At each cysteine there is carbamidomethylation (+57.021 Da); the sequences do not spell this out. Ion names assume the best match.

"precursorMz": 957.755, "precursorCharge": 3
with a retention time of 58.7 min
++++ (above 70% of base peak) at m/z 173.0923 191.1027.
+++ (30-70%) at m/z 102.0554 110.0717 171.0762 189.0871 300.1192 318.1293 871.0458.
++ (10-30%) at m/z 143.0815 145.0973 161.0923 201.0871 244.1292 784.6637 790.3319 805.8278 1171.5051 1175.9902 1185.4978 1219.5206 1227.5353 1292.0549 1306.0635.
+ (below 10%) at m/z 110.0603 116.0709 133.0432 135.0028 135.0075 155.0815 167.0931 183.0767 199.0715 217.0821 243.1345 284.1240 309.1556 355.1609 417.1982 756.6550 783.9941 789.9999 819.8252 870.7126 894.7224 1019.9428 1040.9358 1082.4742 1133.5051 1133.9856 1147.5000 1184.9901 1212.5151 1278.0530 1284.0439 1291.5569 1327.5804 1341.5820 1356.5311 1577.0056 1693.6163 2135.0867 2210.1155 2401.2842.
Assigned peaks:
102.06: immonium E
110.07: immonium H
133.04: immonium C(cam)
161.09: a2
171.08: b2-H2O
173.09: y2-H2O
183.08: internal EA-H2O
189.09: b2
191.10: y2
199.07: internal SE-H2O
201.09: internal EA
217.08: internal SE
243.13: internal IE
244.13: y3-H2O
300.12: b3-H2O
318.13: b3
417.20: b4
1082.47: y19-NH3++
1175.99: b20-NH3++
1219.52: y21-NH3++
1356.53: b11
Rank 1: TSEVNCYRCGESGHLARECTIEATA
Reliability: 0.90
Modified residues: only the fixed ones; Formula: C114H183N37O44S3; Share of listed intensity explained: 58%; Bonds covered: 5 of 24; Protein's organism: Mus musculus

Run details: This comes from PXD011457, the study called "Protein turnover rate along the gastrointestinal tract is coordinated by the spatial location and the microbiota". The analysed material came from Mus musculus. Conditions of this sample: fraction: SAX fraction pH 11. Digestion protease: trypsin. The fragments were produced by HCD.